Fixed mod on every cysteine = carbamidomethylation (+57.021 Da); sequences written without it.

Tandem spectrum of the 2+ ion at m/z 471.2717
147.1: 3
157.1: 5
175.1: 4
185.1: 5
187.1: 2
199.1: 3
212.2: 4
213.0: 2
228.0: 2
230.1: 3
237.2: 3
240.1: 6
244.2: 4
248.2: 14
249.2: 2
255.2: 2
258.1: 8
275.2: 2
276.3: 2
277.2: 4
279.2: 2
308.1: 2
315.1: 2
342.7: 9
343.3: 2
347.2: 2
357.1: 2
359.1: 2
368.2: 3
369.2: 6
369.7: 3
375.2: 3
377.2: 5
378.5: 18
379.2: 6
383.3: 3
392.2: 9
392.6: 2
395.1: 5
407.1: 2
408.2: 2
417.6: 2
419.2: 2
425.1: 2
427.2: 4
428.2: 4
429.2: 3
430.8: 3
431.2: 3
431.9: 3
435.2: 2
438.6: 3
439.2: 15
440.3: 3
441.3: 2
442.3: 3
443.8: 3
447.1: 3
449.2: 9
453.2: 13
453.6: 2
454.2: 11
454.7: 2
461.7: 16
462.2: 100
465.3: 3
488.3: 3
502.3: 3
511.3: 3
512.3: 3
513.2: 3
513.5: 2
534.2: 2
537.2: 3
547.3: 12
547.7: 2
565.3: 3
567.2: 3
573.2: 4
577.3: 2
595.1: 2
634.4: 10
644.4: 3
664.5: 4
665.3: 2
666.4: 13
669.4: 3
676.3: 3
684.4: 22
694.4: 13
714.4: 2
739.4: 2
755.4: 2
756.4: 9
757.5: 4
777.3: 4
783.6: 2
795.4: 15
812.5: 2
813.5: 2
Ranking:
1. GTVHSLVTK (99%)
Error: -5.7 ppm
Matched intensity: 43%
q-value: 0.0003
Stretches of unproven order: G1-T2, S5-L6
Interpreted peaks:
147.1 → y1
240.1 → b3-H2O
248.2 → y2
258.1 → b3
342.7 → y6^2+
347.2 → y3
377.2 → b4-H2O
392.2 → y7^2+
395.1 → b4
442.3 → y4-H2O
462.2 → p-H2O^2+
547.3 → y5
577.3 → b6-H2O
666.4 → y6-H2O or a7
684.4 → y6
694.4 → b7
795.4 → b8

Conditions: Organism(s): Prymnesium parvum. Sample details: strain: 12B1; material: lyophilized cell pellet; extract: tryptic peptides (urea/SDS lysate). Digestion: trypsin. MS/MS on Orbitrap Fusion, fragmentation by CID. MS2 resolution: low (0.5 m/z tolerance).